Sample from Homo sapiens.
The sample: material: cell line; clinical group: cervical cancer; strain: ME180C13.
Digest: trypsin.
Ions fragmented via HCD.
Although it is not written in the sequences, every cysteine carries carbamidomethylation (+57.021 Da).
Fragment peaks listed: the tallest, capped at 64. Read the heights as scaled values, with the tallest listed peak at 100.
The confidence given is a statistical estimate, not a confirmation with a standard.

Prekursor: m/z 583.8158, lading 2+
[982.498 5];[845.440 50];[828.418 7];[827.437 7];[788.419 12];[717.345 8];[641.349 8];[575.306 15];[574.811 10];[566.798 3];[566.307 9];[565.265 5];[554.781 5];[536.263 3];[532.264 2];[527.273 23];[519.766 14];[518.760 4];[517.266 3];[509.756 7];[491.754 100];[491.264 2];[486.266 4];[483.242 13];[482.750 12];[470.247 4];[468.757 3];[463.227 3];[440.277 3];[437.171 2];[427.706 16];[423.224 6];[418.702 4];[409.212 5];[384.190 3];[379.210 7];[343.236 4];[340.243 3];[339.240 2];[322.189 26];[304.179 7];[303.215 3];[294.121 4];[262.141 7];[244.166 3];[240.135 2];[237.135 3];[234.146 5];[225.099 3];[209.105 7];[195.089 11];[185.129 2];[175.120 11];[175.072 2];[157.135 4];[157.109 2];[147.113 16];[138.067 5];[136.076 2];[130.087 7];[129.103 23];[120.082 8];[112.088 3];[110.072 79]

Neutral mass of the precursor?
Take the m/z, subtract 1.00728, multiply what remains by 2, and you get 1165.617 Da.

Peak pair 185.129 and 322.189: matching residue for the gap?
Subtraction gives 137.060, which matches the residue mass of histidine (H) (137.059).

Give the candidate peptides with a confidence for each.
LAHGFSNHRK (confidence 99%)

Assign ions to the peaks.
y1 +K 147.113
y2 +R 303.215
y3 +H 440.277
y5 +SN 641.349
y6 +F 788.419
y7 +G 845.440
y7 2+ 423.224
y8 +H 982.498
y8 2+ 491.754
y9 2+ +A 527.273
b2 +LA 185.129
b3 +H 322.189
b4 +G 379.210
y1-H2O 129.103
y1-NH3 130.087
y7-H2O 827.437
y7-NH3 828.418
y8-H2O 2+ 482.750
y8-NH3 2+ 483.242
y9-NH3 2+ 518.760
b3-H2O 304.179
a2 157.135
parent-H2O 2+ 574.811
parent-NH3 2+ 575.306
int. HG 195.089
int. AH 209.105
imm. H 110.072
imm. R-NH3 112.088
imm. F 120.082